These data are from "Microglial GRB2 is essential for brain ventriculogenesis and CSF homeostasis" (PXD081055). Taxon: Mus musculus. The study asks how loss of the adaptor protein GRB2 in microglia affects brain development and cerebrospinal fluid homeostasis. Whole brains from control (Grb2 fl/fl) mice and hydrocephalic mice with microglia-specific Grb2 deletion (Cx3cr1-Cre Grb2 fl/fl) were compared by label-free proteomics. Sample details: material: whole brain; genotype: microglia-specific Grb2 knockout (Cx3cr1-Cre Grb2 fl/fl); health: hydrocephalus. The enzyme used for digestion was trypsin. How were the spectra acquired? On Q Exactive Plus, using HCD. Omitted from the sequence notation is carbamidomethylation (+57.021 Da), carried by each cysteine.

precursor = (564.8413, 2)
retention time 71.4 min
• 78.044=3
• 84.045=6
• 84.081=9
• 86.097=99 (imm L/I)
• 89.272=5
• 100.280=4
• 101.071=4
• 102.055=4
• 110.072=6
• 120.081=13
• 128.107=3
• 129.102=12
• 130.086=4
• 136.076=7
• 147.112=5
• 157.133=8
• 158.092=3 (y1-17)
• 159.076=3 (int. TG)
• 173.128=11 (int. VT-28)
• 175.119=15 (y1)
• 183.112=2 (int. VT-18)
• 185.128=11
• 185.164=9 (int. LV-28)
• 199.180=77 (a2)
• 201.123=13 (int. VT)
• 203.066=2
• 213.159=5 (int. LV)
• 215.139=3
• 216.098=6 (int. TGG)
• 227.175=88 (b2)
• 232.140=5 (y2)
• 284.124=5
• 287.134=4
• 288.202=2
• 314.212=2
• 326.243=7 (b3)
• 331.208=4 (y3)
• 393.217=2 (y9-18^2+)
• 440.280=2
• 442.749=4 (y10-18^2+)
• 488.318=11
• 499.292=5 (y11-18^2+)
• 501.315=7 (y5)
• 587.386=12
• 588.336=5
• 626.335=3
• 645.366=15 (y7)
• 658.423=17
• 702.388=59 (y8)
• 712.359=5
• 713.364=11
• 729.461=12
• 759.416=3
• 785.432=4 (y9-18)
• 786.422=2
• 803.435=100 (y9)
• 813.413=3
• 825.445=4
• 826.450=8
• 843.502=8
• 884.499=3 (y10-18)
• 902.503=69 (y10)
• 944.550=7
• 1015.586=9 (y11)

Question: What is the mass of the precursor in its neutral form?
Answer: Using (m/z − 1.00728) × 2, the mass is 1127.668 Da.

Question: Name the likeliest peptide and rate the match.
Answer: ILVTGGSGLVGR
How sure: near certain, 99%
Probably mixed in: LATNAAVTVLR, 2+, precursor 564.84. Ions: b2 185.128, y2 288.202, y4 488.318, y5 587.386, y6 658.423, y7 729.461, y8 843.502, y9 944.550